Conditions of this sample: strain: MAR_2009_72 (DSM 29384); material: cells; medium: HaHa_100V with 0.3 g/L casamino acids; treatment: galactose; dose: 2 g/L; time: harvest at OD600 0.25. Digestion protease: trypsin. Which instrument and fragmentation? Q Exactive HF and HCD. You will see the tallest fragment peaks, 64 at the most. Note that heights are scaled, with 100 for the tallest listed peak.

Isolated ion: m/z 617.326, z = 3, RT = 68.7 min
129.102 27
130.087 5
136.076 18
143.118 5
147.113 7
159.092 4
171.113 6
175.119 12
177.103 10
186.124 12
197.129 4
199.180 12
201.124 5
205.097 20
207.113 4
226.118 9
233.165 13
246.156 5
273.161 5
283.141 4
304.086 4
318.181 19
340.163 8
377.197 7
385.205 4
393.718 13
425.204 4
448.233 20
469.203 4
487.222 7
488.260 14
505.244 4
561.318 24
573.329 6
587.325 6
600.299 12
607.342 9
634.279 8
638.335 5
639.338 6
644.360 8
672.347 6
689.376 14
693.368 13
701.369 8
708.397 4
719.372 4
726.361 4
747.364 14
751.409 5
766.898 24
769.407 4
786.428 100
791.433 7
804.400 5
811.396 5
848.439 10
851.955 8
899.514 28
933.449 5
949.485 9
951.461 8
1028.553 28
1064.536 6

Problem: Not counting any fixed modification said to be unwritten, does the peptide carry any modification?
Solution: No, nothing to report.

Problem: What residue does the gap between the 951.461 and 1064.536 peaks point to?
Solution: The peaks are 113.075 apart, matching leucine or isoleucine (L/I) with residue mass 113.084.

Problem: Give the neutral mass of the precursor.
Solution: It comes to 1848.956 Da, via (m/z − 1.00728) × 3.

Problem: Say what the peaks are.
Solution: internal-GI-CO = 143.118, internal-GI = 171.113, y1 = 175.119, a2 = 177.103, internal-GK = 186.124, b2 = 205.097, internal-PQ = 226.118, y2 = 246.156, b3 = 318.181, y3 = 377.197, y7-NH3^2 = 385.205, y7^2 = 393.718, y4 = 448.233, y5 = 561.318, y11^2 = 607.342, y6-NH3 = 672.347, y6 = 689.376, y13^2 = 693.368, y14^2 = 766.898, y7-NH3 = 769.407, y7 = 786.428, b8-H2O = 804.400, y16^2 = 851.955, y8 = 899.514, b9-H2O = 933.449, b9 = 951.461, y9 = 1028.553, b10 = 1064.536

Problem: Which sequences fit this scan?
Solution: FGIFGDGKELPQLAMAR [firm]

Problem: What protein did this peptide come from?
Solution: 3-methyl-2-oxobutanoate dehydrogenase (2-methylpropanoyl-transferring) (SAMN05192540_2772, A0A1H4R5Z4, Maribacter dokdonensis), residues 48 to 64 (not unique: other genes encoding it, 1).

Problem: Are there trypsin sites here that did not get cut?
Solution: The peptide has 1, after K8.

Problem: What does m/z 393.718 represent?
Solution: For m/z 393.718, the assignment is y7^2: the last 7 residues (PQLAMAR), charge 2+.